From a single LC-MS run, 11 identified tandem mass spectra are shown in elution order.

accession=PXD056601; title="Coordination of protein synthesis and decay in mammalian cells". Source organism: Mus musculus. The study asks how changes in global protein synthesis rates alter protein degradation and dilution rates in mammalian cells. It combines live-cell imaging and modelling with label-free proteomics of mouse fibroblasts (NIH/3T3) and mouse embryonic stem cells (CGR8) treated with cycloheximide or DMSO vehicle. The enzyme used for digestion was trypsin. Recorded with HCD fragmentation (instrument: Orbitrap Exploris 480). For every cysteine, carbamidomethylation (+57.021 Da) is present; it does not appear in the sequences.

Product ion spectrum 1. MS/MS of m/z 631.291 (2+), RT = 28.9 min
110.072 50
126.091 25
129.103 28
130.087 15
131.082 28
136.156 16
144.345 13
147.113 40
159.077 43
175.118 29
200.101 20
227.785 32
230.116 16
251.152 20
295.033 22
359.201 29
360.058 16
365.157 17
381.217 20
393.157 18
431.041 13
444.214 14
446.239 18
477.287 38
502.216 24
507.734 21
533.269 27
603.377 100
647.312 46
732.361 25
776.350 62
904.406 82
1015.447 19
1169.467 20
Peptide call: SAAQQENSSPSR
Confidence in the match: firm, 99%
Protein match: CDKN2A-interacting protein (Cdkn2aip, Q8BI72)
Annotation: 904.406: y8 | 776.350: y7 | 647.312: y6 | 159.077: b2 | 359.201: y3 | 175.118: y1 | 131.082: a2 | 533.269: y5 | 507.734: y9-H2O++ | 1015.447: y9-NH3 | 446.239: y4 | 230.116: b3

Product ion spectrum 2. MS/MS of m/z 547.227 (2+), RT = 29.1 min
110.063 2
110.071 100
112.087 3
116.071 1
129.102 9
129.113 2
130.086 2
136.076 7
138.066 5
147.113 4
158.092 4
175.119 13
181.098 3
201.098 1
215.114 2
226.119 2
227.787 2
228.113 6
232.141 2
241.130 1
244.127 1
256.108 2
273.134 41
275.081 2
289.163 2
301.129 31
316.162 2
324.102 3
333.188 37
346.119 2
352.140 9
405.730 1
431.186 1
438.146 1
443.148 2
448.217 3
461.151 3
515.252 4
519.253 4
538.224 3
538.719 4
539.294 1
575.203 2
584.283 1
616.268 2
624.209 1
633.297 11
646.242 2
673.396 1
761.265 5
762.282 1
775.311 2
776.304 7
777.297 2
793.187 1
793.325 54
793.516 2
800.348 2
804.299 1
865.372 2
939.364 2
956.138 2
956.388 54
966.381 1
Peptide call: HYCNADTGR
Confidence in the match: firm, 99%
Protein match: Kinetochore-associated protein 1 (Kntc1, Q8C3Y4)
Annotation: 110.071: imm(H) | 793.325: y7 | 956.388: y8 | 273.134: a2 | 333.188: y3 | 301.129: b2 | 175.119: y1 | 633.297: y6 | 136.076: imm(Y) | 776.304: y7-NH3 | 761.265: b6 | 158.092: y1-NH3 | 519.253: y5 | 538.719: prec-NH3++ | 538.224: prec-H2O++ | 448.217: y4 | 112.087: imm(R-NH3) | 324.102: int YC | 616.268: y6-NH3 | 775.311: y7-H2O | 316.162: y3-NH3 | 346.119: int CNA | 215.114: y2-NH3 | 575.203: b4 | 275.081: int CN | 939.364: y8-NH3 | 646.242: b5 | 232.141: y2 | 443.148: b3-H2O | 129.113: imm(R) | 438.146: int YCN | 431.186: y4-NH3

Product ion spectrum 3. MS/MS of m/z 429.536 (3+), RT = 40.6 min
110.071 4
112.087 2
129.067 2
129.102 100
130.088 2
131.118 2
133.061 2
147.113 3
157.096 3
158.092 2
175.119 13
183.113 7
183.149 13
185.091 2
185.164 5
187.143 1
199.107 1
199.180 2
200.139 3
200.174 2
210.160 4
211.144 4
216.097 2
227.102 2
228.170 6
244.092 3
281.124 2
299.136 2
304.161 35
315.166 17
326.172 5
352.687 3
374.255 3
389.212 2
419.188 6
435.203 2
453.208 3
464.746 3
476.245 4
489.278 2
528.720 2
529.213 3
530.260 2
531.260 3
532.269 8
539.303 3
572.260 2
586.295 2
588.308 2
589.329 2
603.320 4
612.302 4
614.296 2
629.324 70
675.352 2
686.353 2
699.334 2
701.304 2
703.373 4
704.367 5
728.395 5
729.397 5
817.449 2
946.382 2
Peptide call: VLQNMEHCQK
Confidence in the match: good, 90%
Protein match: Protein SAAL1 (Saal1, Q9D2C2)
Annotation: 129.102: y1-H2O | 185.164: a2 | 110.071: imm(H) | 529.213: y8-NH3++ | 147.113: y1 | 572.260: y4 | 130.088: y1-NH3 | 946.382: y7 | 528.720: y8-H2O++ | 435.203: y3 | 701.304: y5 | 586.295: b5

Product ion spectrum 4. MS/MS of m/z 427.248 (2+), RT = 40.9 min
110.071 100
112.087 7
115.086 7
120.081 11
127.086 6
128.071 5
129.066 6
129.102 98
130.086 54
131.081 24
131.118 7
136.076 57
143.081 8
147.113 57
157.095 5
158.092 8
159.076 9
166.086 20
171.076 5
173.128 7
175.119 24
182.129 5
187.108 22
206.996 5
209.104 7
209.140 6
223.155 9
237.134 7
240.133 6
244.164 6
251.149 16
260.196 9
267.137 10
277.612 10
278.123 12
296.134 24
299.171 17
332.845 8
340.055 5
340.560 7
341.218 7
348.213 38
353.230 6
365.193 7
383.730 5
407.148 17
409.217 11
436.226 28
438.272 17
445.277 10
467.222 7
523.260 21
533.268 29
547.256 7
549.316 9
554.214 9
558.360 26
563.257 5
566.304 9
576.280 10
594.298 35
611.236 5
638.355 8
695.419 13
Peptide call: SAHLNALK
Confidence in the match: firm, 99%
Protein match: Condensin complex subunit 1 (Ncapd2, Q8K2Z4)
Annotation: 110.071: imm(H) | 129.102: y1-H2O | 147.113: y1 | 130.086: y1-NH3 | 348.213: y6++ | 594.298: b6 | 436.226: int AHLN | 558.360: y5 | 131.081: a2 | 296.134: b3 | 523.260: b5 | 299.171: int LNA | 251.149: int HL | 695.419: y6 | 278.123: b3-H2O | 409.217: b4 | 445.277: y4 | 566.304: a6 | 159.076: b2 | 223.155: int HL-CO | 260.196: y2 | 209.104: int AH | 365.193: int HLN | 383.730: y7++

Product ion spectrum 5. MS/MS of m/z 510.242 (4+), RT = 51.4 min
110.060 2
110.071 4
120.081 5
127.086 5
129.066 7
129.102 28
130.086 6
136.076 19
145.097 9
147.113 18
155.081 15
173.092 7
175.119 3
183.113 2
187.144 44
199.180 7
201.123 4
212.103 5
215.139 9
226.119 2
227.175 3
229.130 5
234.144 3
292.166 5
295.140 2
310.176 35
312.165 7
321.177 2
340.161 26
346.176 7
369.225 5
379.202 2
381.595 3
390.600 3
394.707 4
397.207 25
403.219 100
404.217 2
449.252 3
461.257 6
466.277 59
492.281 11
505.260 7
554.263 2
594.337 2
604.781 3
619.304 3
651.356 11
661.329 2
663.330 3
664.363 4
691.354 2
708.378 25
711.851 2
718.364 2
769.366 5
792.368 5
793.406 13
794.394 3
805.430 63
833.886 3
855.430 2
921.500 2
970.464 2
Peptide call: ATAGAEDTLTHDHVNPSSSK
Confidence in the match: good, 90%
Protein match: Dual E2 ubiquitin-conjugating enzyme/E3 ubiquitin-protein ligase BIRC6 (Birc6, O88738)
Annotation: 129.102: y1-H2O | 147.113: y1 | 155.081: b2-H2O | 145.097: a2 | 173.092: b2 | 505.260: y5 | 130.086: y1-NH3 | 769.366: y14++ | 110.071: imm(H) | 619.304: y6 | 234.144: y2 | 604.781: y11++ | 833.886: y15++ | 661.329: y12++ | 321.177: y3 | 554.263: y10++ | 226.119: b3-H2O | 855.430: y8 | 718.364: y7 | 970.464: y9 | 711.851: y13++

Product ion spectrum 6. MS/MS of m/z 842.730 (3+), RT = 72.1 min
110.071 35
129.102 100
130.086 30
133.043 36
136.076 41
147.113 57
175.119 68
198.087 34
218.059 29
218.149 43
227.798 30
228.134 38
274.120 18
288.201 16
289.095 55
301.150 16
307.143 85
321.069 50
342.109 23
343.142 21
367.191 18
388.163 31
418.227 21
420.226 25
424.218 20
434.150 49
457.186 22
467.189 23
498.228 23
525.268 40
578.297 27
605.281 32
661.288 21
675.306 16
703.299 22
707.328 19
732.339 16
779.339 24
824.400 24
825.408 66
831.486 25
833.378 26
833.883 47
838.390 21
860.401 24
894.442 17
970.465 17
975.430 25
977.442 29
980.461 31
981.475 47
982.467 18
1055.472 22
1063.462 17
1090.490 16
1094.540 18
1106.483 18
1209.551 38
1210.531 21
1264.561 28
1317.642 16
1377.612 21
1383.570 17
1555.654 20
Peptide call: GCALADHLLHTQPHDGAAAGDAEAK
Confidence in the match: good, 90%
Protein match: Tripeptidyl-peptidase 2 (Tpp2, Q64514)
Annotation: 129.102: y1-H2O | 147.113: y1 | 289.095: b3 | 833.883: b15++ | 218.149: y2 | 1209.551: y13 | 133.043: imm(C(cam)) | 110.071: imm(H) | 605.281: y13++ | 130.086: y1-NH3 | 218.059: b2 | 975.430: y11 | 779.339: y16-H2O++ | 860.401: y10 | 418.227: y4 | 838.390: b8 | 732.339: y8 | 1317.642: b12 | 1090.490: b22++

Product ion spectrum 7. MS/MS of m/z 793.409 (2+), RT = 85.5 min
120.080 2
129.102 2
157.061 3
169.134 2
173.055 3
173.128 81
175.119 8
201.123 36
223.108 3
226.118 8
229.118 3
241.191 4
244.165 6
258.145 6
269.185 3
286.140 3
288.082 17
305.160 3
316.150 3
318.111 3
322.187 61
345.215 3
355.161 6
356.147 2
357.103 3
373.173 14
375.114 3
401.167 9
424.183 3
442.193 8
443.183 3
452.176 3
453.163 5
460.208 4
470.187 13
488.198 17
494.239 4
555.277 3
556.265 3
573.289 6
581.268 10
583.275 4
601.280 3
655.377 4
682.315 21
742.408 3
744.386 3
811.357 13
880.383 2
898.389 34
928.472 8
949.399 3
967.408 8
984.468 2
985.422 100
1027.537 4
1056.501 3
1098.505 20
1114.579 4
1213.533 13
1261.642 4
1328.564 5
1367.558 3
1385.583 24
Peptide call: VPQFSVGESPGGVTPK
Confidence in the match: good, 90%
Protein match: G2 and S phase-expressed protein 1 (Gtse1, Q8R080)
Annotation: 928.472: y10 | 244.165: y2 | 1261.642: y13 | 1114.579: y12 | 1027.537: y11 | 655.377: y7 | 345.215: y3 | 742.408: y8 | 120.080: imm(F) | 129.102: y1-H2O | 169.134: a2
Likely interfering peptide: SLGDDISSETSGDFR (2+), giving 175.119: y1 | 201.123: b2 | 258.145: b3 | 322.187: y2 | 373.173: b4 | 488.198: b5 | 494.239: y4 | 581.268: y5 | 601.280: b6 | 682.315: y6 | 811.357: y7 | 898.389: y8 | 985.422: y9 | 1098.505: y10 | 1213.533: y11 | 1328.564: y12 | 1385.583: y13

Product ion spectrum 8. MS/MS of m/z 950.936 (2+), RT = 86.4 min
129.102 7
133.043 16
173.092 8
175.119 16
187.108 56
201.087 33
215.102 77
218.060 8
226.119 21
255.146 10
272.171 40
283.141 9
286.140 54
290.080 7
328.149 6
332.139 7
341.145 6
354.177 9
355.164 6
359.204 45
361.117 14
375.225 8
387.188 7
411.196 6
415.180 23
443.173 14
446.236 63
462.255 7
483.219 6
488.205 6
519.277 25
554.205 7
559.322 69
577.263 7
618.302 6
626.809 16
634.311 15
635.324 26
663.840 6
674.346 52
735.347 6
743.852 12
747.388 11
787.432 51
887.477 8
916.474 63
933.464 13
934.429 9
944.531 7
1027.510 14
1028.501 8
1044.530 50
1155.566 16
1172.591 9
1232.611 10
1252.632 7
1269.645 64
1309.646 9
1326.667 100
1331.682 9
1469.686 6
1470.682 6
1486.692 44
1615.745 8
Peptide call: DVAECGPQQELDLSSPR
Confidence in the match: firm, 99%
Protein match: Mini-chromosome maintenance complex-binding protein (Mcmbp, Q8R3C0)
Annotation: 1326.667: y12 | 215.102: b2 | 559.322: y5 | 1269.645: y11 | 446.236: y4 | 916.474: y8 | 187.108: a2 | 286.140: b3 | 674.346: y6 | 787.432: y7 | 1044.530: y9 | 359.204: y3 | 1486.692: y13 | 272.171: y2 | 201.087: int AE | 635.324: y11++ | 415.180: b4 | 226.119: int PQ | 626.809: y11-NH3++ | 175.119: y1 | 1155.566: y10-NH3 | 133.043: imm(C(cam)) | 1027.510: y9-NH3 | 443.173: int CGPQ | 361.117: int AEC | 743.852: y13++ | 255.146: y2-NH3 | 283.141: int GPQ | 1309.646: y12-NH3 | 1172.591: y10 | 354.177: int PQQ | 1615.745: y14 | 218.060: int CG | 173.092: int AE-CO | 387.188: a4 | 290.080: int EC | 483.219: int PQQE | 411.196: int GPQQ | 663.840: y12++

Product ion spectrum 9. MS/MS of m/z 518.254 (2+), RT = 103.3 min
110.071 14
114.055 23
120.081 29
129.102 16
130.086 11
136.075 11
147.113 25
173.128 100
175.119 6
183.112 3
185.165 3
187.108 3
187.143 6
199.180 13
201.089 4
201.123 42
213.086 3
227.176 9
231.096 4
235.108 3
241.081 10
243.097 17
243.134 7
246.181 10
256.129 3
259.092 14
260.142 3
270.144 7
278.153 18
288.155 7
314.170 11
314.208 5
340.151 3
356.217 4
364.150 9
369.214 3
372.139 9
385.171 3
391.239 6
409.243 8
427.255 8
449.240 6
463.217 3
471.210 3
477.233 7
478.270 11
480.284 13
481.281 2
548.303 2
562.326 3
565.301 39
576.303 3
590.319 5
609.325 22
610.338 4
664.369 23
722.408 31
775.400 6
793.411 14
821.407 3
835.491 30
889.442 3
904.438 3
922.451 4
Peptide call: [Acetyl]-AEEVSSLMK
Confidence in the match: firm, 99%
Protein match: 7-methylguanosine phosphate-specific 5'-nucleotidase (Nt5c3b, Q3UFY7)
Annotation: 565.301: y5 | 147.113: y1 | 664.369: y6 | 114.055: b1 | 278.153: y2 | 243.097: b2 | 129.102: y1-H2O | 793.411: y7 | 130.086: y1-NH3 | 478.270: y4 | 372.139: b3 | 288.155: int SSL | 270.144: int SSL-H2O | 391.239: y3 | 775.400: y7-H2O | 922.451: y8 | 904.438: y8-H2O | 260.142: y2-H2O | 471.210: b4
Likely interfering peptide: SLLLEAYVK (2+), giving 201.123: b2 | 246.181: y2 | 314.208: b3 | 409.243: y3 | 480.284: y4 | 609.325: y5 | 722.408: y6 | 835.491: y7

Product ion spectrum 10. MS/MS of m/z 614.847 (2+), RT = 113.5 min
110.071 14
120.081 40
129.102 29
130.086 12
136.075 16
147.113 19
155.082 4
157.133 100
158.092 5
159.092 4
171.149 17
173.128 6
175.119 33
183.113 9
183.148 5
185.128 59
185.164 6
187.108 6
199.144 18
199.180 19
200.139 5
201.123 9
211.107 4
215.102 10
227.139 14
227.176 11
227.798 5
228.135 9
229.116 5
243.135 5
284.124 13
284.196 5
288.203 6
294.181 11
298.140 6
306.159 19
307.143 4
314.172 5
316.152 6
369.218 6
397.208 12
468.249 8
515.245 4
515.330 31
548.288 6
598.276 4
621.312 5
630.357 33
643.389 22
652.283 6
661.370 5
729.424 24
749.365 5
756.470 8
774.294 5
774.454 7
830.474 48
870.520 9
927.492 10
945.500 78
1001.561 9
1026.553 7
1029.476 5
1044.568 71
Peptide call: AIVDTVDNLLR
Confidence in the match: firm, 99%
Protein match: Adhesion G protein-coupled receptor L2 (Adgrl2, Q8JZZ7)
Annotation: 157.133: a2 | 945.500: y8 | 1044.568: y9 | 185.128: b2 | 830.474: y7 | 630.357: y5 | 175.119: y1 | 515.330: y4 | 729.424: y6 | 199.180: int LL-CO | 227.176: int LL | 215.102: int VD | 927.492: y8-H2O | 201.123: int TV | 183.113: int TV-H2O | 228.135: int NL | 1026.553: y9-H2O | 298.140: int VDT-H2O | 187.108: int VD-CO | 288.203: y2 | 173.128: int TV-CO | 316.152: int VDT | 200.139: int NL-CO | 284.196: b3 | 158.092: y1-NH3

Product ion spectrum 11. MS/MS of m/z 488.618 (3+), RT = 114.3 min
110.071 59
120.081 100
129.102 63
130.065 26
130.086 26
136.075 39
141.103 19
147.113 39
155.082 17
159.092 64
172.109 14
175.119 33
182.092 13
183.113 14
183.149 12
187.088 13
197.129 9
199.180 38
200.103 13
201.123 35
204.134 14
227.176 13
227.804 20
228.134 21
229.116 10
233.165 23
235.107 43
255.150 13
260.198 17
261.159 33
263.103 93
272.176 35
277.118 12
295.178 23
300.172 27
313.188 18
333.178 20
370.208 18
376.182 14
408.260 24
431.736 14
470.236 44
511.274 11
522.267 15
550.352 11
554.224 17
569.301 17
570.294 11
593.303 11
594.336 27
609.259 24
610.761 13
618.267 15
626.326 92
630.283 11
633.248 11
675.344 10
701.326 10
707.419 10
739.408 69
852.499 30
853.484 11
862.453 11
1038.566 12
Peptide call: QALIWLLGVHGEK
Confidence in the match: firm, 99%
Annotation: 626.326: y6 | 739.408: y7 | 159.092: imm(W) | 129.102: y1-H2O | 110.071: imm(H) | 470.236: y4 | 147.113: y1 | 852.499: y8 | 594.336: b5-H2O | 130.086: y1-NH3 | 408.260: b4-H2O | 295.178: b3-H2O | 333.178: y3 | 313.188: b3 | 370.208: y7++ | 569.301: y5 | 172.109: a2 | 182.092: b2-H2O | 200.103: b2 | 1038.566: y9 | 511.274: y9-NH3++ | 707.419: b6-H2O